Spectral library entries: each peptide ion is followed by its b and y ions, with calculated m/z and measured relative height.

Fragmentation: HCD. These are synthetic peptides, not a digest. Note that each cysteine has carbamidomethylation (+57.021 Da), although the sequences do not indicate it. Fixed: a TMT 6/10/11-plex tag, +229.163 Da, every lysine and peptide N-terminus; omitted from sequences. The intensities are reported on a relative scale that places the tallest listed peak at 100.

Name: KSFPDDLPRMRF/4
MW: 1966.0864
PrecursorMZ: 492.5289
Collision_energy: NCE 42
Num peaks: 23
166.09 15 y_1
294.22 13 b_1++
305.17 6 y_4++
322.19 6 y_2
337.73 31 b_2++
353.69 15 y_5++
410.24 89 y_6++
411.27 66 b_3++
453.23 11 y_3
467.75 26 y_7++
517.31 80 b_5++
525.26 7 y_8++
549.31 4 b_10+++
573.79 8 y_9++
574.82 100 b_6++
587.43 5 b_1
647.32 4 y_10++
674.46 3 b_2
690.84 2 y_11++
706.38 3 y_5
819.47 4 y_6
821.53 3 b_3
1146.57 2 y_9

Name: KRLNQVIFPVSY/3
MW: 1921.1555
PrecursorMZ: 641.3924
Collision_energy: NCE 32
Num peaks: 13
182.08 14 y_1
269.11 19 y_2
465.23 4 y_4
549.86 4 b_5++
599.40 20 b_6++
612.30 1 y_5
655.94 50 b_7++
729.47 100 b_8++
778.00 18 b_9++
827.53 33 b_10++
871.05 7 b_11++
1310.87 1 b_7
1457.94 1 b_8

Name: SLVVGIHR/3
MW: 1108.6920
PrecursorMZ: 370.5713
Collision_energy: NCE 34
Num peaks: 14
156.59 5 y_2++
175.12 24 y_1
213.13 2 y_3++
241.65 6 y_4++
291.18 3 y_5++
312.18 19 y_2
317.20 27 b_1
425.26 9 y_3
430.29 100 b_2
482.28 77 y_4
529.35 64 b_3
581.35 27 y_5
628.42 3 b_4
685.44 7 b_5

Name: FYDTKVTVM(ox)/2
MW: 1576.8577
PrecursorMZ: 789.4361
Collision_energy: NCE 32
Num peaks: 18
166.05 6 y_1
265.12 3 y_2
366.17 1 y_3
377.24 25 b_1
540.30 10 b_2
557.32 31 b_5++
606.86 49 b_6++
655.33 68 b_3
657.38 100 b_7++
706.91 86 b_8++
756.38 7 b_4
822.50 2 y_5
923.54 15 y_6
1038.57 4 y_7
1113.63 4 b_5
1201.63 5 y_8
1212.70 4 b_6
1313.75 3 b_7

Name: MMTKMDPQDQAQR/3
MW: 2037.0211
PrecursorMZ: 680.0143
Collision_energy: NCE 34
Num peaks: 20
175.12 27 y_1
303.18 3 y_2
361.21 13 b_1
374.21 5 y_3
475.78 10 b_4++
492.25 11 b_2
502.27 39 y_4
541.30 6 b_5++
593.30 3 b_3
598.82 74 b_6++
617.30 4 y_5
647.34 4 b_7++
711.37 2 b_8++
745.36 2 y_6
768.88 10 b_9++
839.42 2 y_12++
842.41 100 y_7
932.46 2 b_12++
957.44 2 y_8
1196.62 2 b_6